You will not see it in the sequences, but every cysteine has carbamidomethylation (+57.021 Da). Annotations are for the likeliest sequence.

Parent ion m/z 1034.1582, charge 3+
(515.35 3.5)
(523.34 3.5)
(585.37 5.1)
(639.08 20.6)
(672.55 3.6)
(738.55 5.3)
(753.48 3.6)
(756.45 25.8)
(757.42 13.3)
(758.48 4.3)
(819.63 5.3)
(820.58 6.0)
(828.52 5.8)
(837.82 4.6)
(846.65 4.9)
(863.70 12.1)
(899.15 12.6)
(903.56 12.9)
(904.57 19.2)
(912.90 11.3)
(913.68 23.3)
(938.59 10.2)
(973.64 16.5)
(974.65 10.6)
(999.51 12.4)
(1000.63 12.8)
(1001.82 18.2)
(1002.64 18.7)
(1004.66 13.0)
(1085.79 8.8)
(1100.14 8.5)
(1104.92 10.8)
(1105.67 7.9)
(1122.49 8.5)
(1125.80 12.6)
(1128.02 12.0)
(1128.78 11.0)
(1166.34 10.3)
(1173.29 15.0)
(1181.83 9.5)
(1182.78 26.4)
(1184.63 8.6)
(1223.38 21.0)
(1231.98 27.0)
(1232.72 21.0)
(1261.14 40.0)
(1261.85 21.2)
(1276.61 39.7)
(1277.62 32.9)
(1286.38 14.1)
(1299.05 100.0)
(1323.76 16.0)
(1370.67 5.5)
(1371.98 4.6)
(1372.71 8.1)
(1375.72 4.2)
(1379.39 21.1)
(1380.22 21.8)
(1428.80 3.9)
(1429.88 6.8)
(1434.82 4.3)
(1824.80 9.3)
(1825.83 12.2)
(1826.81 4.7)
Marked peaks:
b22-H2O++: 1261.14
y11: 1276.61
y11 iso1: 1277.62
y21++: 1231.98
y7: 756.45
y24++: 1379.39
b9: 1002.64
b20++ or y20-H2O++: 1173.29
y7 iso1: 757.42
y8: 903.56
y19++: 1125.80
b16 iso1: 1825.83
b16++: 912.90
b16: 1824.80
y12: 1375.72
b13++: 753.48
b5-NH3: 523.34
Leading candidate: DNNPVVVLENELM[+15.9949]YGVPFEFPPEAQSK + a sodium ion in place of a proton (+21.982 Da) (site open)
Probability: 0.40
Close rivals: other 0.60

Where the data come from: Sample: Homo sapiens. Sample details: strain: T47D; material: cell lysate pull-down eluate; medium: DMEM high glucose with 10% fetal bovine serum. The proteins underwent trypsin digestion. The mass spectrometer used for acquisition was LTQ Orbitrap Velos. The fragment scans are low resolution (about ±0.5 m/z).